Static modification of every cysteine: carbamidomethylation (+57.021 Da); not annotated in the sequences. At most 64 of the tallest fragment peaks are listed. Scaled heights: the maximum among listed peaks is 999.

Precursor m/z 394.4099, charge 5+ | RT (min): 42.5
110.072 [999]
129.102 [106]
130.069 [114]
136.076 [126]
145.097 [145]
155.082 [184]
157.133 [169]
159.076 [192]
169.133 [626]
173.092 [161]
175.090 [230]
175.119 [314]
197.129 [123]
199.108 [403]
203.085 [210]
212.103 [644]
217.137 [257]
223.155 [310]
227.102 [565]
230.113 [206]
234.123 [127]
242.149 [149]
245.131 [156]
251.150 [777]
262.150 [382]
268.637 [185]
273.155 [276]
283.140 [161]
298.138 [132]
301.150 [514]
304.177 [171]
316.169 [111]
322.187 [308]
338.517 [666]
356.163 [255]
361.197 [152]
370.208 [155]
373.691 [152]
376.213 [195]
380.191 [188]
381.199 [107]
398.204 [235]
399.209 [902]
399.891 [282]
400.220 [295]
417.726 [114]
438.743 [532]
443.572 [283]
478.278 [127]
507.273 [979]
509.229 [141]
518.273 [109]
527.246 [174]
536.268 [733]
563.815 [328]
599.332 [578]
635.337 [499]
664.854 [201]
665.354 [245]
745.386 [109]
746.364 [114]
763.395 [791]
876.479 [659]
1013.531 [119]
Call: ATGAPELMALHLQVHHSR, probability 99%
Mods: none | Formula: C85H138N28O24S | Calculated monoisotopic mass: 1967.0159 Da | Precursor mass error: -1.4 ppm | Matched intensity: 87% | Bonds covered: 16 of 17 | Protein: Zinc finger protein 219 (ZNF219, Q9P2Y4) | Residues: 654-671 | Residues the ladder does not order: A1-T2
Peak annotations: immonium H at 110.072, a2 at 145.097, b2-H2O at 155.082, TG internal at 159.076, b2 at 173.092, MA-CO internal at 175.090, y1 at 175.119, PE-CO internal at 199.108, MA internal at 203.085, b3-H2O at 212.103, LM-CO internal at 217.137, LH-CO internal at 223.155, PE internal at 227.102, b3 at 230.113, LQ internal at 242.149, LM internal at 245.131, LH internal at 251.150, y2 at 262.150, y4++ at 268.637, a4 at 273.155, b4-H2O at 283.140, APE internal at 298.138, b4 at 301.150, LMA internal at 316.169, ALH internal at 322.187, y8+++ at 338.517, a5 at 370.208, y6-NH3++ at 373.691, y9+++ at 376.213, b5-H2O at 380.191, y3-H2O at 381.199, b5 at 398.204, y3 at 399.209, y10+++ at 399.891, y7++ at 438.743, y11+++ at 443.572, HLQV internal at 478.278, y8++ at 507.273, b6 at 527.246, y4 at 536.268, y9++ at 563.815, y10++ at 599.332, y5 at 635.337, y11++ at 664.854, y11++ isotope at 665.354, y6-H2O at 745.386, y6-NH3 at 746.364, y6 at 763.395, y7 at 876.479, y8 at 1013.531

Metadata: This one is from Homo sapiens. Peptides were fragmented with HCD.